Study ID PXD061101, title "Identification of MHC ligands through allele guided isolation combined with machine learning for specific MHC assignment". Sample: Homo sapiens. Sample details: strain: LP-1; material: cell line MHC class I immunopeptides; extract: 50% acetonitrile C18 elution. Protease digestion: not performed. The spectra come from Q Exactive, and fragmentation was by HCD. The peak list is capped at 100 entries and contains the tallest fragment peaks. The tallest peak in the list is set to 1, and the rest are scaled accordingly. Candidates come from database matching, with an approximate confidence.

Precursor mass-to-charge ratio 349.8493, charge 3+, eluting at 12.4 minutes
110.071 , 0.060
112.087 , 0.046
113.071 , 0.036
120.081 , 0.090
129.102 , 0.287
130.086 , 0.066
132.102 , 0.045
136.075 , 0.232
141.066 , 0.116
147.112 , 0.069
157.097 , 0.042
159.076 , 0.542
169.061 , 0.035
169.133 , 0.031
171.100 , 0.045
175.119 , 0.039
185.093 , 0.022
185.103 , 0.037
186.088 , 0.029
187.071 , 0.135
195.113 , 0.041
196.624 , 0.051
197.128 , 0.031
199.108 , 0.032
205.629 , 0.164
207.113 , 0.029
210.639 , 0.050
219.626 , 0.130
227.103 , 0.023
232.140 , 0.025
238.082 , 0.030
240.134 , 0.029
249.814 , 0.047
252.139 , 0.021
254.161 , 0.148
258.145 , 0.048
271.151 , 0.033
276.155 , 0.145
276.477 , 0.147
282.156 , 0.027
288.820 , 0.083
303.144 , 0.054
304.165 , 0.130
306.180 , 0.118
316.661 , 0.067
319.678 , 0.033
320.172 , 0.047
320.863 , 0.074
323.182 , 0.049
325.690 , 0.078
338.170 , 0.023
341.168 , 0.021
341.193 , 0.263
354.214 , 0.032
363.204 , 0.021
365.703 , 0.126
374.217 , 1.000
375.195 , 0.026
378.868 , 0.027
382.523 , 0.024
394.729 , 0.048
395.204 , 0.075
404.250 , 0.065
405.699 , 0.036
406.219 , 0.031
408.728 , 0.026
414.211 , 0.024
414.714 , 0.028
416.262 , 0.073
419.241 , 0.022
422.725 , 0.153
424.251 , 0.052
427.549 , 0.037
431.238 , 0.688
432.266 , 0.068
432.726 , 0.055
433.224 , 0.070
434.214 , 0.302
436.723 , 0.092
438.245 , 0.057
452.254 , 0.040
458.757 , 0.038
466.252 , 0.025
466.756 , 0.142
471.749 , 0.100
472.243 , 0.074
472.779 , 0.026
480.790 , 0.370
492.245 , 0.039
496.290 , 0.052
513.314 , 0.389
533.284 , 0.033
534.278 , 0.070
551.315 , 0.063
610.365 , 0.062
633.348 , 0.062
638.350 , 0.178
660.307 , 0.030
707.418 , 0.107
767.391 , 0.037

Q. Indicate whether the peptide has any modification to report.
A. No reportable modification.

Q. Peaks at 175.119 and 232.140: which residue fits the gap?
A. Peak-to-peak difference 57.021; matches glycine (G), residue mass 57.021.

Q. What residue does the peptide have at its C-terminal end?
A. The residue is arginine (R).

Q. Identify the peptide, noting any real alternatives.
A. DANPVRYGR
Confidence: 0.99

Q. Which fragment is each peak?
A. immonium R-NH3 at 112.087, immonium Y at 136.075, a2 at 159.076, b2-H2O at 169.061, y1 at 175.119, b2 at 187.071, y2 at 232.140, y6+++ at 249.814, y4++ at 276.155, y5++ at 325.690, y6-NH3++ at 365.703, y6++ at 374.217, y3 at 395.204, internal VRY at 419.241, y7-NH3++ at 422.725, y7++ at 431.238, y8++ at 466.756, y4-NH3 at 534.278, y5-NH3 at 633.348